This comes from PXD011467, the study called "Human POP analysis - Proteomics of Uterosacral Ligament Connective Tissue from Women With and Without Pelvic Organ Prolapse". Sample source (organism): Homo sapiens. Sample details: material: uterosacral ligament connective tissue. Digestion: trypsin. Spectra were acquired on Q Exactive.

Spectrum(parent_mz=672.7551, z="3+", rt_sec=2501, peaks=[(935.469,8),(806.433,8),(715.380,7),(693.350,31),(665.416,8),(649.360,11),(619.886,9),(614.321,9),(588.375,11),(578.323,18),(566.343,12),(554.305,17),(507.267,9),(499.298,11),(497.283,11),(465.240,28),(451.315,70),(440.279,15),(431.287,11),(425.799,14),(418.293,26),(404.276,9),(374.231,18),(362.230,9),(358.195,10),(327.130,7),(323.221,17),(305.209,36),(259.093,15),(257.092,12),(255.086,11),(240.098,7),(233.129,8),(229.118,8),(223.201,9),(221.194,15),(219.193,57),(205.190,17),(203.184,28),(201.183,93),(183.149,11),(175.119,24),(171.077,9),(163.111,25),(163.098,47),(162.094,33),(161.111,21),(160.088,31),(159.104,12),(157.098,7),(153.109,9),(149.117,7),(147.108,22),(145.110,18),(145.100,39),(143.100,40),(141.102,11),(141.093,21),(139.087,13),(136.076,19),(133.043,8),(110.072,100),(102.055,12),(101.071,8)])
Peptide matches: {"(+304.21)-LK(+304.21)PYGALVDK(+304.21)": "very likely, 90%"}
Modified residues: an iTRAQ 8-plex tag on the N-terminus, an iTRAQ 8-plex tag on K2 and an iTRAQ 8-plex tag on K10
Molecular formula: C73[13C]21H158N21[15N]3O23
Calculated monoisotopic mass: 2015.2547 Da
Error: -5.6 ppm
Intensity explained: 15%
Bonds covered: 6 of 9
Protein match: Collagen alpha-1(VI) chain (COL6A1, P12109)
Position in protein: 52-61
Protein's organism: Homo sapiens
Precursor neutral mass: 2015.243 Da
Assigned peaks:
immonium Y	136.076
cleaved tag	305.209
b1	418.293
b2^2	425.799
y1	451.315
y2	566.343
b6^2	619.886
y3	665.416